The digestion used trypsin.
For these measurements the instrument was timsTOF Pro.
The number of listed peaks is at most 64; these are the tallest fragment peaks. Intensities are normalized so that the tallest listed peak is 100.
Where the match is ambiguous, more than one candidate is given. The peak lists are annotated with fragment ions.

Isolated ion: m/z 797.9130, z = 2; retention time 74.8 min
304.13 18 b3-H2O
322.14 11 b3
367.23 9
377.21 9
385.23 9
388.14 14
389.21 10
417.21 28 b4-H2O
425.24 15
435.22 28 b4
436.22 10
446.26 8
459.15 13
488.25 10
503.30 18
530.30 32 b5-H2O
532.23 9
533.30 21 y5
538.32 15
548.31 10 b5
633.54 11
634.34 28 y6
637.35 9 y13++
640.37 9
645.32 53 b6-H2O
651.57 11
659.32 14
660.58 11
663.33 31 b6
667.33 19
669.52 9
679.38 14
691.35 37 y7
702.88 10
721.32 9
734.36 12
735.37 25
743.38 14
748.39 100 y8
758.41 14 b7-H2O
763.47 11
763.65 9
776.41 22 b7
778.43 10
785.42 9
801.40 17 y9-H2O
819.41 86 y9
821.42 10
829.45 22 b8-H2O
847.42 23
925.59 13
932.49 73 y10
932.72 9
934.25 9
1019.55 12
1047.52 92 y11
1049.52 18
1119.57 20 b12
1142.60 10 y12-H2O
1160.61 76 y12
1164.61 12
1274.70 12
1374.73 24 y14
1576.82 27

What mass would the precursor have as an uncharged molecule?
Applying (m/z − 1.00728) × 2 yields 1593.811 Da.

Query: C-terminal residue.
It is lysine (K).

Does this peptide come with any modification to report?
No.

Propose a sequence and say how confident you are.
GYTILDIAGGTGDLTK, 99%

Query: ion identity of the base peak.
The peak at m/z 748.39 is the ion y8, which here means the last 8 residues (GGTGDLTK), charge 1+.

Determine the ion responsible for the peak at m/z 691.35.
Peak m/z 691.35 -> y7: the last 7 residues (GTGDLTK), charge 1+.

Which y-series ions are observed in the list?
y5, y6, y7, y8, y9, y10, y11, y12, y13 and y14.